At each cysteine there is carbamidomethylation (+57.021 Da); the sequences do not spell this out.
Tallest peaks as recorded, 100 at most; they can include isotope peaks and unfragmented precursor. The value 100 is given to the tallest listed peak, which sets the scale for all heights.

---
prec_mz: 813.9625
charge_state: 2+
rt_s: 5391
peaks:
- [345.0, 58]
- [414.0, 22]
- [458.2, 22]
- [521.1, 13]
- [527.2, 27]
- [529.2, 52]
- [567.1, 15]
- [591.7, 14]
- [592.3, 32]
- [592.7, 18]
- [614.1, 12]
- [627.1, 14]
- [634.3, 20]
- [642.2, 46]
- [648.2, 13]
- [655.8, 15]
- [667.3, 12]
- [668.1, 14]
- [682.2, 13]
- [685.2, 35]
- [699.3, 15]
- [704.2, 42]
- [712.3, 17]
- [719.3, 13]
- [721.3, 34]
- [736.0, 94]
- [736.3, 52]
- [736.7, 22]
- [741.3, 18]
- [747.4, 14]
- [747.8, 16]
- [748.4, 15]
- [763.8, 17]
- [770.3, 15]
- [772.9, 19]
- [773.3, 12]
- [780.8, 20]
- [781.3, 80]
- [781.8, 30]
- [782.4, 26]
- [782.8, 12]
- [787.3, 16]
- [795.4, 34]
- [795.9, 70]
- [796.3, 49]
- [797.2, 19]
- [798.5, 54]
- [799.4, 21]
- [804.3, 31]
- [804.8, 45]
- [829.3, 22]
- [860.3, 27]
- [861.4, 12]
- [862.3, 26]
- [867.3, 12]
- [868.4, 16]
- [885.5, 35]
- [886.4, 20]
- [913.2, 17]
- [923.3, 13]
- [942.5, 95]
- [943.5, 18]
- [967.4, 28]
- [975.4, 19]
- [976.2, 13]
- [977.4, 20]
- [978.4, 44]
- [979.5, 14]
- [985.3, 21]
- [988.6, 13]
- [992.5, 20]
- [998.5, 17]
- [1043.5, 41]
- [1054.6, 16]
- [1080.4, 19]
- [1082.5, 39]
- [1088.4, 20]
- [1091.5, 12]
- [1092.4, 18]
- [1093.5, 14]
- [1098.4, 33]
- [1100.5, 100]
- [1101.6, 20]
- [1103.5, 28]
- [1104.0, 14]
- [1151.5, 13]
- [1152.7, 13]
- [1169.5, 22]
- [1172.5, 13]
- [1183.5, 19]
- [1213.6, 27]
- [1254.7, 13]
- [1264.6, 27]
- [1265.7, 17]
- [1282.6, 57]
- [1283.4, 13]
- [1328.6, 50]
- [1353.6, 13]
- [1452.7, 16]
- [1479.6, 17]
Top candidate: NALDLGTGSGVLAIAVR (0.99)
Mods: none; Elemental formula: C70H123N21O23; Monoisotopic mass: 1625.9101 Da; Neutral mass: 1625.910 Da; Stretches of unproven order: N1-A2
Peak annotations:
345.0 y3
414.0 b4
458.2 y4
527.2 b5
529.2 y5
567.1 b6-NH3
642.2 y6
667.3 b7-H2O
668.1 b7-NH3
685.2 b7
721.3 y15++
741.3 y7
798.5 y8
799.4 y8 isotope
804.8 precursor-H2O++
829.3 b9
885.5 y9
886.4 y9 isotope
942.5 y10
943.5 y10 isotope
967.4 b11-H2O
985.3 b11
1043.5 y11
1080.4 b12-H2O
1098.4 b12
1100.5 y12
1101.6 y12 isotope
1151.5 b13-H2O
1169.5 b13
1213.6 y13
1264.6 b14-H2O
1265.7 b14-H2O isotope
1282.6 b14
1328.6 y14
1353.6 b15
1452.7 b16

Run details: In terms of species, the sample is from Rhizobium cf. leguminosarum. Sample details: material: whole cell lysate; treatment: sulfoquinovose. The protease used was trypsin. Setup: LTQ Orbitrap Elite, CID. Fragment masses are of low resolution, good to about 0.5 m/z.